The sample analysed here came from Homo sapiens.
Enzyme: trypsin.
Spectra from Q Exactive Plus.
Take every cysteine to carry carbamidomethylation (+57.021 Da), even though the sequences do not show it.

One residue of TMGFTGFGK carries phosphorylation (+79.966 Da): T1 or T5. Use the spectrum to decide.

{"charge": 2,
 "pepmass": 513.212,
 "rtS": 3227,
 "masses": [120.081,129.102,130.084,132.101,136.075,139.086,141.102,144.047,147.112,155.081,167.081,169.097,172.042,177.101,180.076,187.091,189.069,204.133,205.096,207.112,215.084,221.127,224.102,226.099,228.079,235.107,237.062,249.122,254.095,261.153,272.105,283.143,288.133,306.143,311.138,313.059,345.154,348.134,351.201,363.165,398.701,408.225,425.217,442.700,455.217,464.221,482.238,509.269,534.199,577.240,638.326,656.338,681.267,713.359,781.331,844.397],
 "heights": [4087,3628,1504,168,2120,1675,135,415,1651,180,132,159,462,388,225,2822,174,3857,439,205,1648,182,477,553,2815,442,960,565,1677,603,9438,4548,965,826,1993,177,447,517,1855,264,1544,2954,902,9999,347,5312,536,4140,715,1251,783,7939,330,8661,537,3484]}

Putting the modification on T1 matches y5 at 509.269, y6 at 656.338 and y7 at 713.359; putting it on T5 does not. The site of modification is T1; the peptide is T(ph)MGFTGFGK.

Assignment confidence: confident, 99%
Annotated peaks: 147.112 (y1); 204.133 (y2); 351.201 (y3); 408.225 (y4); 509.269 (y5); 656.338 (y6); 713.359 (y7); 844.397 (y8); 313.059 (b2); 129.102 (y1-H2O); 130.084 (y1-NH3); 638.326 (y6-H2O); 215.084 (b2-H3PO4); 272.105 (b3-H3PO4); 577.240 (b6-H3PO4); 781.331 (b8-H3PO4); 464.221 (prec-H3PO4^2+); 177.101 (GF-CO internal); 189.069 (MG internal); 205.096 (GF internal); 221.127 (FT-CO internal); 249.122 (FT internal); 288.133 (GFT-H2O internal); 306.143 (GFT internal); 363.165 (GFTG internal); 120.081 (imm(F))